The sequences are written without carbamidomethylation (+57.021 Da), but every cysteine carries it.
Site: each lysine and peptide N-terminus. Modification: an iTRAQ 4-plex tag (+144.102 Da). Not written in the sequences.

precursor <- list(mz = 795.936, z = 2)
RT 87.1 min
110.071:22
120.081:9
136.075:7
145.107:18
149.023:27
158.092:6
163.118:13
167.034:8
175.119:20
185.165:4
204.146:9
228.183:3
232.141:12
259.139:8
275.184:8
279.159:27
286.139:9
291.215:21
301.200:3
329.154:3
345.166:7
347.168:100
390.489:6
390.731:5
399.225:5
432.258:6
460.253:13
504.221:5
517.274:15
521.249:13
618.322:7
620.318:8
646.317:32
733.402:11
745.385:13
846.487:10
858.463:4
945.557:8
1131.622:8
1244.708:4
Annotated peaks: [(158.09, "y1-NH3"), (175.12, "y1"), (204.15, "a1"), (232.14, "b1"), (259.14, "y2-NH3"), (286.14, "int. DIG"), (329.15, "b2-H2O"), (347.17, "b2"), (399.23, "int. IGEV"), (432.26, "a3"), (460.25, "b3"), (504.22, "y5-NH3"), (517.27, "b4"), (521.25, "y5"), (618.32, "a5"), (620.32, "y6"), (646.32, "b5"), (733.40, "y7"), (745.39, "b6"), (846.49, "y8"), (858.46, "b7"), (945.56, "y9"), (1131.62, "y11"), (1244.71, "y12")]
Best candidate: SDIGEVILVGGMTR
Reliability: secure, 99%
PTMs: only the fixed ones; Elemental formula: C65[13C]3H119N18[15N]O22S; Monoisotopic mass: 1589.8569 Da; From protein: Stress-70 protein, mitochondrial (HSPA9, P38646); Protein positions: 378-391; Precursor neutral mass: 1589.857 Da

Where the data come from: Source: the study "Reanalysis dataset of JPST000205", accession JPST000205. The sample derives from Homo sapiens. Experimental condition: strain: HCT116; material: cells; health: colorectal cancer; itraq mix: metastatic clone (116, 117) vs non-metastatic parent clone (114, 115). Proteins were subjected to digestion with trypsin. The instrument in this experiment was LTQ Orbitrap Velos.